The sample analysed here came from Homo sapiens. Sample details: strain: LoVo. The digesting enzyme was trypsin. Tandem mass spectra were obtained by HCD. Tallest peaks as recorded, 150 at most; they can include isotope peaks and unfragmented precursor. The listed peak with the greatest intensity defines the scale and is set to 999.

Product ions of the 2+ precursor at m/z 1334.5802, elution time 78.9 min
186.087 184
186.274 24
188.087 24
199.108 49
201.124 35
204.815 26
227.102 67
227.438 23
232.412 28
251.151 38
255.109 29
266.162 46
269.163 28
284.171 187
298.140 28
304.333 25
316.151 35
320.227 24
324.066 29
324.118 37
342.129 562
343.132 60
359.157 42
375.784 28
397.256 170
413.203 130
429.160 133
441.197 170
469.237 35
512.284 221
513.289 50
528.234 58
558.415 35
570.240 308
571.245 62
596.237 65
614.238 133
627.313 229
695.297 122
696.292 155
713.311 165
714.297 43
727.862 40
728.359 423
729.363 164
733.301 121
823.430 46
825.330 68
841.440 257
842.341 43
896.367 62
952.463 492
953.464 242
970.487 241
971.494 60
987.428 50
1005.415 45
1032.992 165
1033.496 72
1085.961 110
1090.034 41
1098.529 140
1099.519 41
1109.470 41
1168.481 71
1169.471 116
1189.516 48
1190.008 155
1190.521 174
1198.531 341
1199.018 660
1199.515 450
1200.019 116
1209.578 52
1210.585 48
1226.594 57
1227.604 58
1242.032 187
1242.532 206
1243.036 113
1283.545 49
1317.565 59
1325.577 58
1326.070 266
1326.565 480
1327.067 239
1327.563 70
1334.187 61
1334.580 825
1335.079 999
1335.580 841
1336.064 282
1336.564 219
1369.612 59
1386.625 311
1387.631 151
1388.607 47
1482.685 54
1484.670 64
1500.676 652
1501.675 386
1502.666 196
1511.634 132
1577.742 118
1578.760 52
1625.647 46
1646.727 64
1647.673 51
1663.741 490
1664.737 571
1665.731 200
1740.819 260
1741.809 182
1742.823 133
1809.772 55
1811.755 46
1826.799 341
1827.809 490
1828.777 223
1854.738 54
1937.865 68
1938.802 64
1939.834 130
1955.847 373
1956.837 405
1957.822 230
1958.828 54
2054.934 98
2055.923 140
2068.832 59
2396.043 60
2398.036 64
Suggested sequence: NASPEDVEYYNC(cam)QQELTDDLHK (confident, 99%)
PTMs: carbamidomethylation on C12
Formula: C112H166N30O44S
Monoisotopic mass: 2667.1395 Da
Intensity explained: 74%
Backbone bonds with an ion: 17 of 21
Protein: Chromodomain-helicase-DNA-binding protein 1 (CHD1, O14646)
Organism: Homo sapiens
Order not fixed by the main ion series: N1-A2, P4-D6, H21-K22
Annotated peaks: 284.171 = y2 +HK; 397.256 = y3 +L; 512.284 = y4 +D; 627.313 = y5 +D; 728.359 = y6 +T; 841.440 = y7 +L; 970.487 = y8 +E; 1098.529 = y9 +Q; 1226.594 = y10 +Q; 1386.625 = y11 +C(cam); 1500.676 = y12 +N; 1663.741 = y13 +Y; 1826.799 = y14 +Y; 1955.847 = y15 +E; 2054.934 = y16 +V; 2396.043 = y19 +PED; 1198.531 = y19(2+); 1242.032 = y20(2+) +S; 186.087 = b2 +NA; 614.238 = b6; 713.311 = b7 +V; 842.341 = b8 +E; 1005.415 = b9 +Y; 1168.481 = b10 +Y; 266.162 = y2-18; 823.430 = y7-18; 952.463 = y8-18; 1209.578 = y10-17; 1369.612 = y11-17; 1482.685 = y12-18; 1646.727 = y13-17; 1809.772 = y14-17; 1938.802 = y15-17; 1189.516 = y19-18(2+); 1190.008 = y19-17(2+); 255.109 = b3-18; 596.237 = b6-18; 695.297 = b7-18; 696.292 = b7-17; 825.330 = b8-17; 1325.577 = p-18(2+); 1326.070 = p-17(2+); 1334.580 = p(2+); 199.108 = int(PE-28); 227.102 = int(PE); 251.151 = int(LH); 324.118 = int(PED-18); 342.129 = int(PED); 429.160 = int(SPED); 441.197 = int(PEDV); 570.240 = int(PEDVE); 733.301 = int(PEDVEY); 343.132 = int(PED) iso1; 513.289 = y4 iso1; 571.245 = int(PEDVE) iso1; 729.363 = y6 iso1; 953.464 = y8-18 iso1; 971.494 = y8 iso1; 1210.585 = y10-17 iso1; 1227.604 = y10 iso1; 1242.532 = y20(2+) iso1; 1243.036 = y20(2+) iso2; 1326.565 = p-17(2+) iso1; 1327.067 = p-17(2+) iso2; 1327.563 = p-17(2+) iso3; 1335.079 = p(2+) iso1; 1335.580 = p(2+) iso2; 1387.631 = y11 iso1; 1501.675 = y12 iso1; 1502.666 = y12 iso2; 1664.737 = y13 iso1; 1665.731 = y13 iso2; 1827.809 = y14 iso1; 1956.837 = y15 iso1; 2055.923 = y16 iso1